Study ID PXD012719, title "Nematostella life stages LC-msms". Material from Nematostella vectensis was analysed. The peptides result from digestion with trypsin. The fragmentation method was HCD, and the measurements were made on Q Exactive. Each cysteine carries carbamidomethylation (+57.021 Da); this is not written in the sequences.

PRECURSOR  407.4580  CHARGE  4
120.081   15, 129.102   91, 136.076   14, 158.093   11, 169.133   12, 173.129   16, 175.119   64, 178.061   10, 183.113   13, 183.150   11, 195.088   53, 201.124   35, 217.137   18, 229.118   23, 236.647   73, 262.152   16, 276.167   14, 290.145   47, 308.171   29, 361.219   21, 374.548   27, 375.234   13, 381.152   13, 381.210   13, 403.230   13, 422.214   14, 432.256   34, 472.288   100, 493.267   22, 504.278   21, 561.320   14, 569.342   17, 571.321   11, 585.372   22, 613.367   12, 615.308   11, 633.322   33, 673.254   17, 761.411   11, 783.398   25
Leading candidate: GHINSDEIKETIDR
Probability: 99%
Calculated mass: 1625.8009 Da | Intensity explained: 33% | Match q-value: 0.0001 | Source protein: Spectrin beta chain (NEMVEDRAFT_v1g165235, A7S1C0) | Species: Nematostella vectensis | Residues whose order the peaks leave open: G1-H2, S5-I8
Fragment assignments: 175.119 is y1, 290.145 is y2, 403.230 is y3, 504.278 is y4, 633.322 is y5, 761.411 is y6, 381.210 is y6^2+, 195.088 is b2, 308.171 is b3, 422.214 is b4, 158.093 is y1-NH3, 615.308 is y5-H2O, 493.267 is y8-H2O^2+